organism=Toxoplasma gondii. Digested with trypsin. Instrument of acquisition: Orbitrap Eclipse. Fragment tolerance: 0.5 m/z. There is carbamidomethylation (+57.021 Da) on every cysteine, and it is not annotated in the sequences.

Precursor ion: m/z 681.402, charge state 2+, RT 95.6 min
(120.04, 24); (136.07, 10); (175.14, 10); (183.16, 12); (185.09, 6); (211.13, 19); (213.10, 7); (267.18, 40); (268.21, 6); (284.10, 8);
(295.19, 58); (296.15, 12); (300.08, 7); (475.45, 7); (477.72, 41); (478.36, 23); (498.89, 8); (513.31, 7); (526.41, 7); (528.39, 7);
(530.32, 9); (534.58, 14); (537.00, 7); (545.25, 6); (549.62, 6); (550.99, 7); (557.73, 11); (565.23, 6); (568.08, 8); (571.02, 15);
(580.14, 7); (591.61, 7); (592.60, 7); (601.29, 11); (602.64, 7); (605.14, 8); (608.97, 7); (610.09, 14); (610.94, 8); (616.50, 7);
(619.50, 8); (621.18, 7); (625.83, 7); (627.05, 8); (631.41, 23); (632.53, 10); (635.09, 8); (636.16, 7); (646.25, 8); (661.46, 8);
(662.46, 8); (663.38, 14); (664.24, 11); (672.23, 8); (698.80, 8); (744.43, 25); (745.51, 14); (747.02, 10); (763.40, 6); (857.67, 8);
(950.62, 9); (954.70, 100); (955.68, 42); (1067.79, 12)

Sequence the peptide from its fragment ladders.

The precursor ion (m/z 681.402, charge 2+) has a neutral mass of 1360.789 Da.

y ions, from the C-terminus, starting at water plus a proton (19.018):
y1 175.14: +156.12 = R
y(n) 530.32: +355.18 = a stretch that the mass alone does not identify
y(n) 631.41: +101.09 = T
y(n) 744.43: +113.02 = L/I
y(n) 857.67: +113.24 = L/I
y(n) 954.70: +97.03 = P
y(n) 1067.79: +113.09 = L/I
Difference between MH+ and the last y ion: 294.01 = a gap, perhaps F + F, or F + M(+15.99), or M + Y, or M(+15.99) + M(+15.99)

Partial sequence: [gap 294.01]LPLLT[gap 355.18]R. Mass does not tell L from I, so L stands for either.

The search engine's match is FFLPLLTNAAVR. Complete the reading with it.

FF weighs 294.137, for the gap of 294.01.
NAAV weighs 355.186, for the gap of 355.18.
Total: 1360.787 Da calculated, 1360.789 Da from the precursor.

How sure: 0.99
Annotation: 175.14 -> y1; 267.18 -> a2; 295.19 -> b2; 477.72 -> y9++; 513.31 -> y5-NH3; 530.32 -> y5; 534.58 -> y10++; 631.41 -> y6; 632.53 -> y6 isotope; 744.43 -> y7; 745.51 -> y7 isotope; 857.67 -> y8; 954.70 -> y9; 955.68 -> y9 isotope; 1067.79 -> y10